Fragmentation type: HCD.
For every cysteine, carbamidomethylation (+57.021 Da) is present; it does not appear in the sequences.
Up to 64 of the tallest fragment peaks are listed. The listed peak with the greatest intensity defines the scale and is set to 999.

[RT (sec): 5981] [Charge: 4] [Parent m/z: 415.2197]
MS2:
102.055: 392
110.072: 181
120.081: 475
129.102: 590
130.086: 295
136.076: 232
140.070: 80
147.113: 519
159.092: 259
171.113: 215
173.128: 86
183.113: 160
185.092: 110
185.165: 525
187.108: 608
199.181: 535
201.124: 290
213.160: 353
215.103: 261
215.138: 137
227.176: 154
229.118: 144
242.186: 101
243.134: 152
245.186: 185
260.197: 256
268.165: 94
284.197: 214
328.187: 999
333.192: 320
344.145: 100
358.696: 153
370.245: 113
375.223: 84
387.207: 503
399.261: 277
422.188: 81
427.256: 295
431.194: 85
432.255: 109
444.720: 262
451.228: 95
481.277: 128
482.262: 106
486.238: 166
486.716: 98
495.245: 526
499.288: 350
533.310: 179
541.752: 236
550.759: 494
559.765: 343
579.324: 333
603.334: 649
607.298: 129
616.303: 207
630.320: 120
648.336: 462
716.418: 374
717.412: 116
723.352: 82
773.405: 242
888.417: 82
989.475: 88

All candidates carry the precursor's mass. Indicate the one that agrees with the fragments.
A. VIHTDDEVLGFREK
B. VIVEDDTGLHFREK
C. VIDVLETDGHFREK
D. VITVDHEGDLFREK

VIDVLETDGHFREK, candidate C.

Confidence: 99%
Peak labels: 328.19 = b3; 187.11 = int DV-CO; 129.10 = y1-H2O; 495.25 = y8 2+; 185.17 = a2; 147.11 = y1; 387.21 = y6 2+; 550.76 = y9-H2O 2+; 120.08 = immonium F; 102.06 = immonium E; 213.16 = b2; 559.77 = y9 2+; 579.32 = y4; 130.09 = y1-NH3; 427.26 = b4; 201.12 = int ID-CO; 399.26 = a4; 444.72 = y7 2+; 215.10 = int DV; 773.41 = y6; 616.30 = y10 2+; 110.07 = immonium H; 486.24 = y8-H2O 2+; 358.70 = y5 2+; 243.13 = int LE; 229.12 = int ID; 215.14 = int LE-CO; 607.30 = y10-H2O 2+; 432.26 = y3; 989.48 = y8; 723.35 = y12 2+